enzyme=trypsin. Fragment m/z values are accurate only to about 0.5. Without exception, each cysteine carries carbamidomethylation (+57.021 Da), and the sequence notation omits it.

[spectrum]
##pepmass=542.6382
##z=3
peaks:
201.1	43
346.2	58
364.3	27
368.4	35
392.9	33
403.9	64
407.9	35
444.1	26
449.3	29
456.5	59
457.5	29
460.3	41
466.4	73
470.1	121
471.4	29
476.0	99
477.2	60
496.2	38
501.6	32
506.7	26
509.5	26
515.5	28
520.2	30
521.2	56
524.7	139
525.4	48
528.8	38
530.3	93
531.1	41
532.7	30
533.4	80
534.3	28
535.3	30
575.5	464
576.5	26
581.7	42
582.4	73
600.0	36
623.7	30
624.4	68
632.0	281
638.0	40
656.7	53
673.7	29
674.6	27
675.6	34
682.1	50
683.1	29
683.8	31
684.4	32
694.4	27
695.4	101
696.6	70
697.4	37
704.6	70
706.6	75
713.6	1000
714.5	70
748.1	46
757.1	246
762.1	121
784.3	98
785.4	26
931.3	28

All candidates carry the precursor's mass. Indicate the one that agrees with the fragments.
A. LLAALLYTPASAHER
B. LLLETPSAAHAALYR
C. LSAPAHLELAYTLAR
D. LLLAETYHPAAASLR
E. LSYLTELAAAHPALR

E, peptide LSYLTELAAAHPALR. Count of matched b and y ions: 1 for A, 2 for B, 9 for C, 3 for D and 12 for E.

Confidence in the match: confident
Fragment ions: {"y13²⁺": 713.6, "y11²⁺": 575.5, "y12²⁺": 632.0, "y14²⁺": 757.1, "y10²⁺": 524.7, "y13-H2O³⁺": 470.1, "y13³⁺": 476.0, "b3-H2O": 346.2, "b2": 201.1, "b3": 364.3}